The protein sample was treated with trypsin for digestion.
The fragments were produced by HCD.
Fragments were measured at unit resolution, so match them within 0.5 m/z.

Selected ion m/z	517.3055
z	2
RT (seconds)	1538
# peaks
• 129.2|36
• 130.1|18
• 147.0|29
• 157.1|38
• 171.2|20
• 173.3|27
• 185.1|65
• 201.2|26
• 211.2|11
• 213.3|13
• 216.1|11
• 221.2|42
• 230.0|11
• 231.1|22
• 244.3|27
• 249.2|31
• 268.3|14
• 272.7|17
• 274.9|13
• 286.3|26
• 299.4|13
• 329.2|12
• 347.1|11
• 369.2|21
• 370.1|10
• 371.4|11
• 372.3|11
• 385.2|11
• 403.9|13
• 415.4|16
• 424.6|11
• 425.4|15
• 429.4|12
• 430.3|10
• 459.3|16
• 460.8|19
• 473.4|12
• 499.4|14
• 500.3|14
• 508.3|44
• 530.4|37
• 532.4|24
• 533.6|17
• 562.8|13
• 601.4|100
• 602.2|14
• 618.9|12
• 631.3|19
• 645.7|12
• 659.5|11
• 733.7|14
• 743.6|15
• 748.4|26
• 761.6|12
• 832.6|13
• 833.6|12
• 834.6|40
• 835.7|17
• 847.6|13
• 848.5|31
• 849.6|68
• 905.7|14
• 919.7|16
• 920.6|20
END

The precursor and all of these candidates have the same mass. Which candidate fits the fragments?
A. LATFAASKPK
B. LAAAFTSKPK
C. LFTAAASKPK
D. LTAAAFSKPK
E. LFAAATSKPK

Answer A: LATFAASKPK. b and y ions matched in the spectrum: 13 for A, 9 for B, 8 for C, 8 for D and 7 for E.

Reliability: 0.99
Peak annotations: 129.2 -> y1-H2O, 147.0 -> y1, 157.1 -> a2, 185.1 -> b2, 244.3 -> y2, 268.3 -> b3-H2O, 286.3 -> b3, 372.3 -> y3, 415.4 -> b4-H2O, 425.4 -> y8 2+, 459.3 -> y4, 460.8 -> y9 2+, 508.3 -> precursor-H2O 2+, 530.4 -> y5, 601.4 -> y6, 602.2 -> y6 isotope, 748.4 -> y7, 849.6 -> y8, 920.6 -> y9